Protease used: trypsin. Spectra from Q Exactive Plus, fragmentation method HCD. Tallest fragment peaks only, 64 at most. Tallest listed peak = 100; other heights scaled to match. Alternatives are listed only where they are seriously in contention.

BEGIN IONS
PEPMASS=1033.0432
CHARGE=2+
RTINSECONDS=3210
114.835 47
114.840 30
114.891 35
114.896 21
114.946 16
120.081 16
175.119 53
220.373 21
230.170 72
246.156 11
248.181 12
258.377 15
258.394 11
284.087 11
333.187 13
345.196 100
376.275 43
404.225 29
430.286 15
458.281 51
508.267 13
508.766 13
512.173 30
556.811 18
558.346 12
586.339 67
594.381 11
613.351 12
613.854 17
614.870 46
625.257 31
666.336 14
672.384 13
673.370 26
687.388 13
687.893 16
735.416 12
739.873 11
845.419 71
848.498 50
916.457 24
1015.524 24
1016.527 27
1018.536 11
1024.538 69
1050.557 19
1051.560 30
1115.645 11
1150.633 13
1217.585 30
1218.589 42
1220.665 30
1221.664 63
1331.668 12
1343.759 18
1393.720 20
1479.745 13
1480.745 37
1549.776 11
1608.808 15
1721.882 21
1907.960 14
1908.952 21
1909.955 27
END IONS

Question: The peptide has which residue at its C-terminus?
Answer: Arginine (R)

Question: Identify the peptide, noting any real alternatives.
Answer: [+229.1629]-DLQSGDAVSDIFAIASAR
Chance of being right: 0.99

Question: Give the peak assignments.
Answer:
  120.08 immonium F
  175.12 y1
  230.17 intact tag
  246.16 y2
  333.19 y3
  345.20 b1
  404.23 y4
  430.29 a2
  458.28 b2
  558.35 a3
  586.34 b3
  673.37 b4
  735.42 y7
  845.42 b6
  848.50 y8
  916.46 b7
  1015.52 b8
  1016.53 b8 M+1
  1050.56 y10
  1217.59 b10
  1218.59 b10 M+1
  1220.67 y12
  1479.75 y15

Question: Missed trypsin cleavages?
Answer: No.

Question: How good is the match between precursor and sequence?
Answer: The calculated m/z equals 1033.0418; accordingly, the error equals +1.4 ppm.

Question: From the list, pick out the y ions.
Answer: y1, y2, y3, y4, y7, y8, y10, y12 and y15.